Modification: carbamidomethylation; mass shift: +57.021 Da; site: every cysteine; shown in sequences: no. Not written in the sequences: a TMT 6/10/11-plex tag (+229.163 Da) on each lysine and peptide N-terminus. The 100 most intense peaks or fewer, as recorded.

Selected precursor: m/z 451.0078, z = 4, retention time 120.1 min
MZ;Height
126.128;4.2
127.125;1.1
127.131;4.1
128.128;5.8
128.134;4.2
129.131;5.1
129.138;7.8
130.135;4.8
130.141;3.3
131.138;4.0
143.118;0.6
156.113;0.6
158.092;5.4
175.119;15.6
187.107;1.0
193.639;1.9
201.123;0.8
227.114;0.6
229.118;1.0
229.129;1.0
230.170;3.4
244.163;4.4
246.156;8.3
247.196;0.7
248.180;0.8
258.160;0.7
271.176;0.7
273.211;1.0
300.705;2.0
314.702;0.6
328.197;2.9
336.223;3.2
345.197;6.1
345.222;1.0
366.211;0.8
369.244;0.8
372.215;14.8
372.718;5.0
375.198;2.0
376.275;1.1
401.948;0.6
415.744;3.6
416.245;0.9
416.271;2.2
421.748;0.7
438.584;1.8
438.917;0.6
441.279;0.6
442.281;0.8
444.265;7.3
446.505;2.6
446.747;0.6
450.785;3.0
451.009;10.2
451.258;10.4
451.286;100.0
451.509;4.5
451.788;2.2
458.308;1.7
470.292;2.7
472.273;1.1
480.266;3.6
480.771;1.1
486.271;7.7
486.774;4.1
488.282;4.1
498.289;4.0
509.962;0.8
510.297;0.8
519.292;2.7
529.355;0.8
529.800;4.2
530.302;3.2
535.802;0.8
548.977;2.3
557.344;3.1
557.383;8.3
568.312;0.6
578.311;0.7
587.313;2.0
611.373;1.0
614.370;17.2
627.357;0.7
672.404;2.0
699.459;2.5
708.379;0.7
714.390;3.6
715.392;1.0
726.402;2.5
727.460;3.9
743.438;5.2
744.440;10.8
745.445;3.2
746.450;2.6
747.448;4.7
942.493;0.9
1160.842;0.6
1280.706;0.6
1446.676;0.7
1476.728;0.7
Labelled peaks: [(175.119, "y1"), (246.156, "y2"), (375.198, "y3"), (488.282, "y4"), (366.211, "y6++"), (415.744, "y7++"), (480.266, "y8++"), (529.800, "y9++"), (587.313, "y10++"), (708.379, "y12++"), (193.639, "b1++"), (258.160, "b2++"), (314.702, "b3++"), (372.215, "b4++"), (421.748, "b5++"), (486.271, "b6++"), (535.802, "b7++"), (438.584, "b9+++"), (519.292, "b11+++"), (158.092, "y1-NH3"), (229.129, "y2-NH3"), (627.357, "y5-NH3"), (714.390, "y6-NH3"), (942.493, "y8-NH3"), (578.311, "y10-H2O++"), (498.289, "b2-NH3"), (611.373, "b3-NH3"), (726.402, "b4-NH3"), (446.505, "precursor-H2O++++"), (446.747, "precursor-NH3++++"), (451.009, "precursor++++"), (187.107, "internal VS"), (201.123, "internal LD-CO"), (229.118, "internal LD"), (230.170, "intact tag"), (126.128, "reporter ion"), (127.125, "reporter ion"), (127.131, "reporter ion"), (128.128, "reporter ion"), (128.134, "reporter ion"), (129.131, "reporter ion"), (129.138, "reporter ion"), (130.135, "reporter ion"), (130.141, "reporter ion"), (131.138, "reporter ion"), (372.718, "b4++ isotope"), (416.245, "y7++ isotope"), (438.917, "b9+++ isotope"), (451.258, "precursor++++ isotope"), (451.509, "precursor++++ 2nd isotope"), (480.771, "y8++ isotope"), (486.774, "b6++ isotope"), (530.302, "y9++ isotope"), (715.392, "y6-NH3 isotope")]
Proposed peptide: RELDVEVSRLEAR
Match confidence: 99%
Modifications: only the fixed ones | Molecular formula: C73[13C]4H134N23[15N]O25 | Error: -2.0 ppm | Explained intensity: 46% | Protein's organism: Homo sapiens | Order not shown by the fragments: S8-R9

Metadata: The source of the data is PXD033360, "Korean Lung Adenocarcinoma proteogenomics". Derived from Homo sapiens. The sample: material: lung tissue; clinical group: never-smoker lung adenocarcinoma without EGFR or ALK alteration; extract: tryptic peptides, high-pH reversed-phase fraction, global proteome; fraction: 21. Digested with trypsin. The instrument was Q Exactive, and the fragmentation method was HCD.